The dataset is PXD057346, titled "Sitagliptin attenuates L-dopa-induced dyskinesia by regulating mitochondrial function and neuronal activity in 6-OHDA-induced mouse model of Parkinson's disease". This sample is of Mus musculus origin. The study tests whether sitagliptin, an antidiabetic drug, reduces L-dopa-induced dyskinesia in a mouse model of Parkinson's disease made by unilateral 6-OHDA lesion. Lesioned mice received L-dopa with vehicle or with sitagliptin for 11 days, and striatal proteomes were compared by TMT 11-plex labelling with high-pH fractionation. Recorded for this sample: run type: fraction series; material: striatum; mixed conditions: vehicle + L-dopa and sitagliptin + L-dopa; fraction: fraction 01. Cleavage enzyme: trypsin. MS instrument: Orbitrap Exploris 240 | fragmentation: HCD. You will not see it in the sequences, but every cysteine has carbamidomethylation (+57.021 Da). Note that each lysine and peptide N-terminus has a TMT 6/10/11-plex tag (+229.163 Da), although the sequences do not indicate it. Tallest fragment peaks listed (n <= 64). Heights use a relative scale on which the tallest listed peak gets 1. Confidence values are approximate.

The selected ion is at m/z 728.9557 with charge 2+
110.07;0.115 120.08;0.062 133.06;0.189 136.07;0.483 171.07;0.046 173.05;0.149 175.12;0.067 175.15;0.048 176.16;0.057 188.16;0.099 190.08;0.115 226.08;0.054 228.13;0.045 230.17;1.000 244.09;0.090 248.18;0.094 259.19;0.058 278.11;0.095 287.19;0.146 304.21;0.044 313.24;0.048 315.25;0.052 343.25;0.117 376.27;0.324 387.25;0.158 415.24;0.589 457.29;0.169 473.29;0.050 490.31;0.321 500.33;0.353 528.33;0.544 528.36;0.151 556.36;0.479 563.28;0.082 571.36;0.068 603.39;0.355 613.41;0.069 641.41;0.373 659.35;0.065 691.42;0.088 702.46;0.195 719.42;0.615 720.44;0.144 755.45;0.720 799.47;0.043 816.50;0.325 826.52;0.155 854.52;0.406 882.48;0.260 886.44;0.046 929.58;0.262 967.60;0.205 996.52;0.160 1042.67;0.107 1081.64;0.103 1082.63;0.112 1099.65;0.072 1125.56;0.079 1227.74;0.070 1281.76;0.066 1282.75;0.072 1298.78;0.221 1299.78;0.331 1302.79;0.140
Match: GQIINVLNK, confident, 99%
PTMs: only the fixed ones; Error: -14.4 ppm; Cleavages seen: 8 of 8; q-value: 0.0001; Protein: Intersectin-1 (Itsn1, Q9Z0R4); Location: 1172-1180; Organism: Mus musculus; Measured neutral mass: 1455.897 Da; Stretches of unproven order: none
Ion assignments:
230.17: intact tag
755.45: b5
415.24: b2
528.33: b3
854.52: b6
641.41: b4
603.39: y3
500.33: a3
816.50: y5
376.27: y1
490.31: y2
929.58: y6
967.60: b7
702.46: y4
387.25: a2
826.52: a6
287.19: b1
720.44: prec-NH3^2
1042.67: y7
1081.64: b8
613.41: a4
259.19: a1
473.29: y2-NH3
228.13: internal IN
799.47: y5-NH3